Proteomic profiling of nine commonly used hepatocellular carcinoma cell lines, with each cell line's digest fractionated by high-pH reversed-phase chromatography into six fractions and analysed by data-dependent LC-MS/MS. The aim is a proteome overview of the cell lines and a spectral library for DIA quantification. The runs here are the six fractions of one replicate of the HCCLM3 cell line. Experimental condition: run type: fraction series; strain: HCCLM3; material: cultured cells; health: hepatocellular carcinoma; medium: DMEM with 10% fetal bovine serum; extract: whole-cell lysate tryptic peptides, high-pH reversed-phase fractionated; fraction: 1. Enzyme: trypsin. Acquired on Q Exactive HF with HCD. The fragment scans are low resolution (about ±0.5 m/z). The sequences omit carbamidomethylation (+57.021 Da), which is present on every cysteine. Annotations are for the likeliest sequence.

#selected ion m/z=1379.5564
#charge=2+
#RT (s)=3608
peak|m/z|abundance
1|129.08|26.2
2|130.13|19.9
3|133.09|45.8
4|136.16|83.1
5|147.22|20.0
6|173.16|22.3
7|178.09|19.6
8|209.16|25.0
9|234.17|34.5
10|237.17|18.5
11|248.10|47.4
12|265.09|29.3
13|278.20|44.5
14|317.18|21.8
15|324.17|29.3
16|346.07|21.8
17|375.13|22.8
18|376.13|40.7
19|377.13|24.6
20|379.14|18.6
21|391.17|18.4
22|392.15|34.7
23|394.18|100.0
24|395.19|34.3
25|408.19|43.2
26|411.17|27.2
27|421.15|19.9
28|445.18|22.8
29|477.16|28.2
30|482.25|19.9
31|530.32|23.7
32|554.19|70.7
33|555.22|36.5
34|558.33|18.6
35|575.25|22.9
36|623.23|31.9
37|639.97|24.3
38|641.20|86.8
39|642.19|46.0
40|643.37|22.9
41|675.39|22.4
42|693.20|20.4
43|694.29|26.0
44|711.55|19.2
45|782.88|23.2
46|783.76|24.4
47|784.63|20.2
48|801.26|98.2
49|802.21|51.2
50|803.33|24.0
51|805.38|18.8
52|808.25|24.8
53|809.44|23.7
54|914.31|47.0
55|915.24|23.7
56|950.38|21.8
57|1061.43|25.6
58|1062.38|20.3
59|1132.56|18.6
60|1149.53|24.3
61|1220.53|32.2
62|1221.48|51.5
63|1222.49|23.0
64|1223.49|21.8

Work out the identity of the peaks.
129.08 (y1-H2O), 136.16 (imm Y), 147.22 (y1), 173.16 (a2), 234.17 (y2), 346.07 (b3-H2O), 376.13 (y3-H2O), 394.18 (y3), 395.19 (y3 isotope), 554.19 (y4), 575.25 (b5-NH3), 623.23 (y5-H2O), 641.20 (y5), 642.19 (y5 isotope), 801.26 (y6), 802.21 (y6 isotope), 805.38 (y13^2+), 914.31 (y7), 915.24 (y7 isotope), 1061.43 (y8), 1062.38 (y8 isotope), 1132.56 (b9-NH3), 1149.53 (b9), 1220.53 (b10), 1221.48 (y9), 1222.49 (y9 isotope)

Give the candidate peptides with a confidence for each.
VTYNNFSWHASTECFLCSCCSK
How sure: 0.99

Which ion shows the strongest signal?
mz=394.18; ion=y3; description=the last 3 residues (CSK), charge 1+